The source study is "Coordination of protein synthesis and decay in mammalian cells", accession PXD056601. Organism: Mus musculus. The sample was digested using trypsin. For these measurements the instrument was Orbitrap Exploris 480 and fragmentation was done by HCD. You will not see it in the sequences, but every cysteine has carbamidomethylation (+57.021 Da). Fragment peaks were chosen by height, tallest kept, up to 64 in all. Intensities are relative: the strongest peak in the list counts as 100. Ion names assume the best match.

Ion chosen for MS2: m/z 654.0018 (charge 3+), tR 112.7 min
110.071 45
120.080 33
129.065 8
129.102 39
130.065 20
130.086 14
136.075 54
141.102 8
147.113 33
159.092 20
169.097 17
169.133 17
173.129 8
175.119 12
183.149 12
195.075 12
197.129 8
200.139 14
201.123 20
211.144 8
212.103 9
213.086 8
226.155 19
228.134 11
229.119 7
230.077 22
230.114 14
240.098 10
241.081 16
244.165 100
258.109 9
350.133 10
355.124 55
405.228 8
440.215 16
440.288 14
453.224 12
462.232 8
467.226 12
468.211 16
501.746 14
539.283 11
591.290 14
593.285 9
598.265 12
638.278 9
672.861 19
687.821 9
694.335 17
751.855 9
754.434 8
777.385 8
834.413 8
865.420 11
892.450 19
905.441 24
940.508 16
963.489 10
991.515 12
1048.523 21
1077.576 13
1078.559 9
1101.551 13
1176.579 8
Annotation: 147.11 is y1 +K, 244.17 is y2 +P, 440.29 is y4 +PV, 754.43 is y6 +WQ, 940.51 is y7 +W, 1077.58 is y8 +H, 539.28 is y8(2+), 672.86 is y11(2+) +PAV, 258.11 is b2 +QE, 129.10 is y1-H2O, 130.09 is y1-NH3, 226.16 is y2-H2O, 240.10 is b2-H2O, 241.08 is b2-NH3, 355.12 is b3-NH3, 467.23 is b4-H2O, 468.21 is b4-NH3, 598.27 is b5-H2O, 865.42 is b8-H2O, 501.75 is b9-H2O(2+), 687.82 is b11-H2O(2+), 751.86 is b12-H2O(2+), 230.11 is a2, 141.10 is int(PA-CO), 169.10 is int(PA), 169.13 is int(PV-CO), 197.13 is int(PV), 200.14 is int(NL-CO), 228.13 is int(NL), 777.39 is int(PAVHWW), 110.07 is H immonium, 159.09 is W immonium
Best hit: QENLMPAVHWWQPVPK
Reliability: 99%
Theoretical neutral mass: 1958.9825 Da; Error: +0.5 ppm; Matched intensity: 57%; Protein's organism: Mus musculus; Order not fixed by the main ion series: Q1-E2, N3-M5, P6-V8, W11-Q12, P13-V14